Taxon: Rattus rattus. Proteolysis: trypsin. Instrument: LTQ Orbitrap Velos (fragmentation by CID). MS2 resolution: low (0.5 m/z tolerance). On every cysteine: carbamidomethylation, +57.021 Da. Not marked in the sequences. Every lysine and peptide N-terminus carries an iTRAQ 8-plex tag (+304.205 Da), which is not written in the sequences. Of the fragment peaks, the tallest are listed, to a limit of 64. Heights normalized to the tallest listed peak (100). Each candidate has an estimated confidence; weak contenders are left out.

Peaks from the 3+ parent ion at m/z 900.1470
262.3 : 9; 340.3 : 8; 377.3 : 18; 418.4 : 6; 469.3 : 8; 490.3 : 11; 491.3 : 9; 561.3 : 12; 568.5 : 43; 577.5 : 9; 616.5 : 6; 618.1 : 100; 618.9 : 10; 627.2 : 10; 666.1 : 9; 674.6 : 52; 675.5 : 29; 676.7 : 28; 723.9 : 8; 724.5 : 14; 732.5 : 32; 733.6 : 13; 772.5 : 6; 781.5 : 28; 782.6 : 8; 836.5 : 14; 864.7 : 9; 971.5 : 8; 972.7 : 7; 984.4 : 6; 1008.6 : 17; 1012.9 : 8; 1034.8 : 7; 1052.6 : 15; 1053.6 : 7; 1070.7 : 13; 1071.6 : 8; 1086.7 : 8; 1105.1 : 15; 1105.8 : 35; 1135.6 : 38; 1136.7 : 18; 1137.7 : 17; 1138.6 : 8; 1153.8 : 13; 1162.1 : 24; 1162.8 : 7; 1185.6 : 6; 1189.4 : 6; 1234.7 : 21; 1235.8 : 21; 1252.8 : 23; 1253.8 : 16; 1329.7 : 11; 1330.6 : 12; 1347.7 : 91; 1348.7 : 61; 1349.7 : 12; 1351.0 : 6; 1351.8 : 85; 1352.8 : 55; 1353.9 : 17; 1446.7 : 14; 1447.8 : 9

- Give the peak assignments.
  262.3 y2
377.3 y3
418.4 b1
490.3 y4
561.3 y5
577.5 b8^2
627.2 b9^2
674.6 y12^2
723.9 y13^2
732.5 y7
733.6 y7 M+1
772.5 b12-H2O^2
781.5 b4 or b12^2
984.4 b15^2
1008.6 y9
1012.9 b16^2
1034.8 b7-H2O
1052.6 b7
1053.6 b7 M+1
1105.1 b18^2
1105.8 y20^2
1135.6 b8-H2O
1136.7 b8-H2O M+1
1153.8 b8
1162.1 b19^2
1234.7 b9-H2O
1252.8 b9
1253.8 b9 M+1
1347.7 y12
1348.7 y12 M+1
1351.8 b10
1352.8 b10 M+1
1446.7 y13
1447.8 y13 M+1

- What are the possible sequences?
  IAEYLSATVVPLEEFGNAIDSR
Confidence: near certain, 99%

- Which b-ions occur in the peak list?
  b1, b7, b8, b9, b10, b15, b16, b18 and b19.

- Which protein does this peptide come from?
  MDM2 binding protein (Mtbp, A0A8I5Y8Y0, Rattus norvegicus), residues 215 to 236.